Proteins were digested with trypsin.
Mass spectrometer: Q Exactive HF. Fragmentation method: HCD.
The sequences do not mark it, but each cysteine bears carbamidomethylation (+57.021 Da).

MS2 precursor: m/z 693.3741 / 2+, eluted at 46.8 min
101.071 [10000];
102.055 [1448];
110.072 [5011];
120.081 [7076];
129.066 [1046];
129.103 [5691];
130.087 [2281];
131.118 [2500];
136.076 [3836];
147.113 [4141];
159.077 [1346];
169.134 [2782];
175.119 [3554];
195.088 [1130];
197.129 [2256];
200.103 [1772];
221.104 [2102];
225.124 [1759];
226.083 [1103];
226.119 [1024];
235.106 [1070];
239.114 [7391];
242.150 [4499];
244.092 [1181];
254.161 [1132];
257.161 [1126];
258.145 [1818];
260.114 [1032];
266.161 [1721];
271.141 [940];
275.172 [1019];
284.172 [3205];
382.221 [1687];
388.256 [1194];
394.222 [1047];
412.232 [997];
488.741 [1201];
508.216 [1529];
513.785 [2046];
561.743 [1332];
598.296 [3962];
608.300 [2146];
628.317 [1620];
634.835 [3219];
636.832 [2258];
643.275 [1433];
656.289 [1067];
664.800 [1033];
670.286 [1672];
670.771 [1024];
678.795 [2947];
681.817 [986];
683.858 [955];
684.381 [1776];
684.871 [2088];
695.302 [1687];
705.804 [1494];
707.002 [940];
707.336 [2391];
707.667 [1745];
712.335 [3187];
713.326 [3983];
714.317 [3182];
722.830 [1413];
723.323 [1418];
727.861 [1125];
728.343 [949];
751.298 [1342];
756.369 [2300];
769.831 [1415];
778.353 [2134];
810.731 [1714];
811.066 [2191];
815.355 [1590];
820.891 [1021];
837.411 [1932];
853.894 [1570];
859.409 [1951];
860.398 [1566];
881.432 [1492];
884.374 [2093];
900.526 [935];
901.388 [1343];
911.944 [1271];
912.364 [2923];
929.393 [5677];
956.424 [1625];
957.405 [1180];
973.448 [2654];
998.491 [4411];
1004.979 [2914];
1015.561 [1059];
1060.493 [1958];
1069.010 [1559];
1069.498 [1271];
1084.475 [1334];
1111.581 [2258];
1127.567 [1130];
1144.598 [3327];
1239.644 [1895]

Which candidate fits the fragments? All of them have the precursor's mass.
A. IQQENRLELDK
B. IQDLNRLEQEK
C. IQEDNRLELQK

Choice C (IQEDNRLELQK). Number of matched b and y ions: 5 for A, 5 for B and 12 for C.

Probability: 0.99
Matched peaks:
imm. Q: 101.071
imm. E: 102.055
y_1-H2O: 129.103
y_1-NH3: 130.087
y_1: 147.113
b_2-NH3: 225.124
b_2: 242.150
y_2-H2O: 257.161
y_2-NH3: 258.145
y_2: 275.172
y_3: 388.256
y_10-NH3 2+: 628.317
y_10 2+: 636.832
b_6: 756.369
y_7: 900.526
b_8: 998.491
y_8: 1015.561
b_9: 1111.581
y_9-NH3: 1127.567
y_9: 1144.598
b_10: 1239.644